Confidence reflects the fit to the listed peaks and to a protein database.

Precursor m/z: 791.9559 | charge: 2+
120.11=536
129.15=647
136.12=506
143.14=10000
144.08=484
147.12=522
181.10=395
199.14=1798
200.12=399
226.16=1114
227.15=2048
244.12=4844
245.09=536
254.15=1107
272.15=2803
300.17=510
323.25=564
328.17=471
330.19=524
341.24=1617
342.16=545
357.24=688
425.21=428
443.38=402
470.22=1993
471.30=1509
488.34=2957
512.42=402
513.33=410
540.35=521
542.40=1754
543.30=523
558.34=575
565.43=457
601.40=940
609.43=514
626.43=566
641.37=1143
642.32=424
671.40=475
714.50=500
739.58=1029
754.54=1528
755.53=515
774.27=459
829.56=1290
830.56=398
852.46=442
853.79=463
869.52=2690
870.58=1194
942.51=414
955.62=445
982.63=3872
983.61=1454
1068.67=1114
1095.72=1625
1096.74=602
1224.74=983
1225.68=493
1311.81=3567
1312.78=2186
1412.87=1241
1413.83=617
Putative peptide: (+57.02)-ITSEILDIVANLPK
Chance of being right: 0.80
Precursor neutral mass: 1581.897 Da
Fragment annotation:
120.11=536 ?
129.15=647 y1-H2O
136.12=506 ?
143.14=10000 a1
144.08=484 ?
147.12=522 y1
181.10=395 ?
199.14=1798 ?
200.12=399 ?
226.16=1114 y2-H2O
227.15=2048 y2-NH3
244.12=4844 y2 or a2
245.09=536 ?
254.15=1107 b2-H2O
272.15=2803 b2
300.17=510 ?
323.25=564 ?
328.17=471 ?
330.19=524 ?
341.24=1617 b3-H2O
342.16=545 ?
357.24=688 y3
425.21=428 ?
443.38=402 ?
470.22=1993 b4-H2O
471.30=1509 y4
488.34=2957 b4
512.42=402 ?
513.33=410 ?
540.35=521 ?
542.40=1754 y5
543.30=523 y5 13C
558.34=575 ?
565.43=457 ?
601.40=940 b5
609.43=514 ?
626.43=566 ?
641.37=1143 y6
642.32=424 y6 13C
671.40=475 ?
714.50=500 b6
739.58=1029 ?
754.54=1528 y7
755.53=515 y7 13C
774.27=459 ?
829.56=1290 b7
830.56=398 b7 13C
852.46=442 y8-NH3
853.79=463 ?
869.52=2690 y8
870.58=1194 y8 13C
942.51=414 b8
955.62=445 ?
982.63=3872 y9
983.61=1454 y9 13C
1068.67=1114 ?
1095.72=1625 y10
1096.74=602 y10 13C
1224.74=983 y11
1225.68=493 y11 13C
1311.81=3567 y12
1312.78=2186 y12 13C
1412.87=1241 y13
1413.83=617 y13 13C

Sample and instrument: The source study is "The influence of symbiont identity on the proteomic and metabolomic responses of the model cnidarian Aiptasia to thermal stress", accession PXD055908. Taxonomy: Exaiptasia diaphana. Sample conditions: material: host tissue fraction (symbionts removed). Digested with trypsin. Spectra were recorded on Orbitrap Fusion Lumos using HCD fragmentation. Low-resolution MS/MS; allow 0.5 m/z on fragment masses.